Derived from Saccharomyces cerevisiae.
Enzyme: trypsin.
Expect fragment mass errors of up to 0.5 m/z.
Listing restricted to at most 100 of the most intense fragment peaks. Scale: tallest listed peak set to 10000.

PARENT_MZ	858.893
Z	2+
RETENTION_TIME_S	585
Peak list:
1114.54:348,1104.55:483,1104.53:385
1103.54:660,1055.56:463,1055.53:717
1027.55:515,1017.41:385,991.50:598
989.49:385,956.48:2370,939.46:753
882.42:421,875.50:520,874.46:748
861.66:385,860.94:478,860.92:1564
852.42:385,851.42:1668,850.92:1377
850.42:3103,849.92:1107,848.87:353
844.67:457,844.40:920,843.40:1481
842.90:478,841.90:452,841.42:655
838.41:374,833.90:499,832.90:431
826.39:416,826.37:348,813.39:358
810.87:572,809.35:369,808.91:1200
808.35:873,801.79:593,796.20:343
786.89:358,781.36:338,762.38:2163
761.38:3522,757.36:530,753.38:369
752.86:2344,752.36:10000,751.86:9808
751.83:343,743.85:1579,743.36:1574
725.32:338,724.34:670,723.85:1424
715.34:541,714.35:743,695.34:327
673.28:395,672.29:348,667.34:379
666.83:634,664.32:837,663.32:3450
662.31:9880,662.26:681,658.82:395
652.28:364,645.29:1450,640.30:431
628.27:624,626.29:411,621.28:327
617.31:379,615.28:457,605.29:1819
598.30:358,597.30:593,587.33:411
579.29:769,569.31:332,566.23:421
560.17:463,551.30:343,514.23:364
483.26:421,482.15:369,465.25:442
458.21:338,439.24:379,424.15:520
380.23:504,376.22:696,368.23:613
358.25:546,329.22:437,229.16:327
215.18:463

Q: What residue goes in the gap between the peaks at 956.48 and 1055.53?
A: Here the gap is 99.05, a match for valine (V) with its residue mass of 99.07.

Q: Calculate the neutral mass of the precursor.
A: 1715.771 Da; that is (m/z − 1.00728) times 2.

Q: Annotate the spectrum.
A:
- 376.22: y_3
- 605.29: y_5
- 662.31: y_6
- 761.38: y_7
- 874.46: y_8
- 989.49: y_9
- 1103.54: y_10
- 751.86: y_15++
- 808.35: y_16++
- 215.18: b_2
- 329.22: b_4
- 843.40: b_9
- 956.48: b_10
- 1055.53: b_11
- 645.29: y_6-NH3
- 743.36: y_7-H2O
- 368.23: b_5-H2O
- 483.26: b_6-NH3
- 597.30: b_7-NH3
- 826.39: b_9-NH3
- 939.46: b_10-NH3
- 849.92: precursor-H2O++
- 663.32: y_6 isotope
- 762.38: y_7 isotope
- 844.40: b_9 isotope
- 875.50: y_8 isotope
- 1104.53: y_10 isotope

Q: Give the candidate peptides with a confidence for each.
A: TIGGGNNNDIVGNDNDK (confidence 99%)

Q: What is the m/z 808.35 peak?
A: m/z 808.35 represents y_16++, namely the last 16 residues (IGGGNNNDIVGNDNDK), charge 2+.